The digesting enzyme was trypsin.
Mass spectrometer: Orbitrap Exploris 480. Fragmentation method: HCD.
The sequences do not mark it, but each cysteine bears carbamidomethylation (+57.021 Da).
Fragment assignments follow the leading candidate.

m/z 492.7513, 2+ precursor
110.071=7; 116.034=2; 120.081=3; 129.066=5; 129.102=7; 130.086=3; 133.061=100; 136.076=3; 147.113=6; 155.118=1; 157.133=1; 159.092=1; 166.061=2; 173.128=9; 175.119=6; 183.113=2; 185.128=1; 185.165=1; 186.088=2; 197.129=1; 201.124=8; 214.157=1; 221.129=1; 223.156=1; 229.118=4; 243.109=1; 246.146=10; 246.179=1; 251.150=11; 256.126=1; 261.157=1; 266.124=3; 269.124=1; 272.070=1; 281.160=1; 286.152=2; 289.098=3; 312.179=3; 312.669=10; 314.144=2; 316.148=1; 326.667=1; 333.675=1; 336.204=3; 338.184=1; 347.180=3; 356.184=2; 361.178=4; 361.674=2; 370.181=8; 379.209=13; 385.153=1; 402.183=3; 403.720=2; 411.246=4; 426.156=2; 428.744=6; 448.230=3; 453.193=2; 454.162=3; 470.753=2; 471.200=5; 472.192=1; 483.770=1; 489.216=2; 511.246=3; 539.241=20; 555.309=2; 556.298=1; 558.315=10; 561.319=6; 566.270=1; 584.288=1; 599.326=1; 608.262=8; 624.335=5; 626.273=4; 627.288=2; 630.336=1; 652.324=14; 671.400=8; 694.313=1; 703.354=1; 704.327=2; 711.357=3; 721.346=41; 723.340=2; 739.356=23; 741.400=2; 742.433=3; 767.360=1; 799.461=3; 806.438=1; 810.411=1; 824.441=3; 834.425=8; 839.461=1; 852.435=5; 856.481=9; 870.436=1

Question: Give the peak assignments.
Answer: {"y1 +N": 133.061, "y2 +I": 246.146, "b2 +IH": 251.150, "b3 +Q": 379.209, "b4 +C": 539.241, "b5 +I": 652.324, "b5^2+": 326.667, "b6 +S": 739.356, "b6^2+": 370.181, "b7 +I": 852.435, "y1-17": 116.034, "y2-17": 229.118, "y3-17": 316.148, "b6-18": 721.346, "b6-18^2+": 361.178, "b7-18": 834.425, "a2": 223.156, "a4": 511.246, "a6": 711.357, "a7": 824.441, "internal-IS-28": 173.128, "internal-IS-18": 183.113, "internal-IS": 201.124, "internal-HQ": 266.124, "internal-QC": 289.098, "internal-QCI": 402.183, "internal-HQC": 426.156, "internal-QCIS": 489.216, "imm(H)": 110.071}

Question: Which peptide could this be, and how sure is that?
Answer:
1. IHQCISIN (98%)

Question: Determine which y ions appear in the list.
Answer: y1 and y2.

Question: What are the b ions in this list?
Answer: b2, b3, b4, b5, b6 and b7.

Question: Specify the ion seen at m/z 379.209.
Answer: m/z 379.209 = b3; the first 3 residues (IHQ), charge 1+.